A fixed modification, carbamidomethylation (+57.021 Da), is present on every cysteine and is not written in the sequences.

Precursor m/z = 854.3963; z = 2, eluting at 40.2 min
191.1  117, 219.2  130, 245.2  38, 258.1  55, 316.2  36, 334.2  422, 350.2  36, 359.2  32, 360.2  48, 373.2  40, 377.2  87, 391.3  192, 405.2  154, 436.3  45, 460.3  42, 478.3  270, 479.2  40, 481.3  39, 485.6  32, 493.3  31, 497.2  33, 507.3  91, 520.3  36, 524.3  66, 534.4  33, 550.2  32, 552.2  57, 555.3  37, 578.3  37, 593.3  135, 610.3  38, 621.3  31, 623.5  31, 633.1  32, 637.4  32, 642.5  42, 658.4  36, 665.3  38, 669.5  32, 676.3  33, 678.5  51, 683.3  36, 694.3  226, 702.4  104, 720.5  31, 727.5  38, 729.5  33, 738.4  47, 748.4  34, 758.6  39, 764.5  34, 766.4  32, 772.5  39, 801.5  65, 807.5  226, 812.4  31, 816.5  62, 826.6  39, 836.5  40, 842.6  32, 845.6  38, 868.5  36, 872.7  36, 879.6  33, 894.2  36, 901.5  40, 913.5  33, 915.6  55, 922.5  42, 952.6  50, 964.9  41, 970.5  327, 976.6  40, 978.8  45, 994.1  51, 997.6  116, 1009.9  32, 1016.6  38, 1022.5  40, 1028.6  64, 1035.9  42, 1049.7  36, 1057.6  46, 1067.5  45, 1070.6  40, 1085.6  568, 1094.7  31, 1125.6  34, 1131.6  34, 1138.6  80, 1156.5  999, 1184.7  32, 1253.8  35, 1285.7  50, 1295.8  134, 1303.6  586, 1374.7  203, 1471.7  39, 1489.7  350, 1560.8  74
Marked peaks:
  1156.5 y10
  1303.6 y11
  1085.6 y9
  334.2 b3
  1489.7 y13
  970.5 y8
  478.3 y4
  807.5 y7
  694.3 y6
  1374.7 y12
  391.3 y3
  405.2 b4
  593.3 y5
  219.2 b2
  191.1 a2
  377.2 a4
  1138.6 y10-H2O
  1560.8 y14
  524.3 a5
  552.2 b5
  952.6 y8-H2O
  1285.7 y11-H2O
  738.4 b7
  1067.5 y9-H2O
  460.3 y4-H2O
  479.2 y4 iso1
  373.2 y3-H2O
  901.5 b8
  1471.7 y13-H2O
  316.2 b3-H2O
  676.3 y6-H2O
Suggested sequence: FADAFADYLTDSPFK 99%
Calculated mass: 1706.7828 Da; Precursor mass error: -2.8 ppm; Cleavages seen: 12 of 14; Residues whose order the peaks leave open: P13-K15

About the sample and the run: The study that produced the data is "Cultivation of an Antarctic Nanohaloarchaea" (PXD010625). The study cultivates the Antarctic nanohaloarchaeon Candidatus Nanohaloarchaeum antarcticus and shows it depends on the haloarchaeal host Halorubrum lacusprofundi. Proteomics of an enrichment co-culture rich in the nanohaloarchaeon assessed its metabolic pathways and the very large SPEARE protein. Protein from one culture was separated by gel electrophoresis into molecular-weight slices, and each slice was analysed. The sample: run type: fraction series; organism: Candidatus Nanohaloarchaeum antarcticus with Halorubrum lacusprofundi (enrichment co-culture); material: cells (whole cell protein extract); extract: SDS-PAGE gel slice, in-gel trypsin digest; fraction: gel slice below 52 kDa. Digestion: trypsin. Analysis was carried out on Orbitrap Fusion Lumos. Fragment masses are of low resolution, good to about 0.5 m/z.